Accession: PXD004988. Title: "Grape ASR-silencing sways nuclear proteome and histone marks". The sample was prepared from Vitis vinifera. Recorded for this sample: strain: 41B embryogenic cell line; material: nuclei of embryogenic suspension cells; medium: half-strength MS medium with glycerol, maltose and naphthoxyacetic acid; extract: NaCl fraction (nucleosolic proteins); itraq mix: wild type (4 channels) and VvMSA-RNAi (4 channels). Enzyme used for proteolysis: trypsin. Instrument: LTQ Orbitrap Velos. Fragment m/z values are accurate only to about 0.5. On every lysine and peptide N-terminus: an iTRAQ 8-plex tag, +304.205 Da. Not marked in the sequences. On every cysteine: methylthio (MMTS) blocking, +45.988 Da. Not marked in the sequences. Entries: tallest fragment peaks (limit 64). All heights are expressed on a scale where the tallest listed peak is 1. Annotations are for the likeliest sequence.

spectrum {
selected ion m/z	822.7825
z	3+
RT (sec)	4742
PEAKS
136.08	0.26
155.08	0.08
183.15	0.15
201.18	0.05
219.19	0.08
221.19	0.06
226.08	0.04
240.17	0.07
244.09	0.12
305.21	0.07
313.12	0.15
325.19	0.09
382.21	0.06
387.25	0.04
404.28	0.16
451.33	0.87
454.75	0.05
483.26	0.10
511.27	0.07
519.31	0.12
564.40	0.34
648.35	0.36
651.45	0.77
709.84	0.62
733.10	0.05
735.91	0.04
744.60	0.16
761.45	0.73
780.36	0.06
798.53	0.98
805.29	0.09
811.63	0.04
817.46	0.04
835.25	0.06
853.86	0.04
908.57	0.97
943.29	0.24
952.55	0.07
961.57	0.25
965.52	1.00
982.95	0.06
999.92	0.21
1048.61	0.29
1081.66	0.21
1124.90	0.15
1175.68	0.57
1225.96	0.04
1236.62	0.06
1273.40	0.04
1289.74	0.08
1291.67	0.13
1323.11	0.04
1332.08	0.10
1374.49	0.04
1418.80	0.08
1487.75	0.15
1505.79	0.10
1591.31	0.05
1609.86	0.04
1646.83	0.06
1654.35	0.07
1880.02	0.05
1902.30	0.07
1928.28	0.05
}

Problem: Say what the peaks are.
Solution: {"965.52": "b6", "798.53": "y4", "908.57": "b13++ or b5", "451.33": "y1", "651.45": "y3", "761.45": "b4", "709.84": "b10++", "1175.68": "b8", "648.35": "b3", "564.40": "y2", "1048.61": "y6", "136.08": "immonium Y", "961.57": "y5", "999.92": "b15-H2O++ or b15-NH3++", "744.60": "b11-H2O++", "404.28": "b1", "1487.75": "b11-H2O", "1291.67": "y8", "519.31": "b2", "1505.79": "b11", "483.26": "b6++", "1289.74": "b9", "1418.80": "b10", "454.75": "b5++", "226.08": "y1++"}

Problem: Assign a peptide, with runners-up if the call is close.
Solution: VDEIFGPINESYFSIK, 0.99

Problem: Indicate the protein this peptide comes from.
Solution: H/ACA ribonucleoprotein complex subunit (VvCHDp000538_1, A0A438JL98), residues 84 to 99 (shared; other genes: 2).

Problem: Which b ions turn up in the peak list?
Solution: b1, b2, b3, b4, b5, b6, b8, b9, b10 and b11.

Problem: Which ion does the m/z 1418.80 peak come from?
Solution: m/z 1418.80: b10, the first 10 residues (VDEIFGPINE), charge 1+.

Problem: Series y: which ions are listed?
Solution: y1, y2, y3, y4, y5, y6 and y8.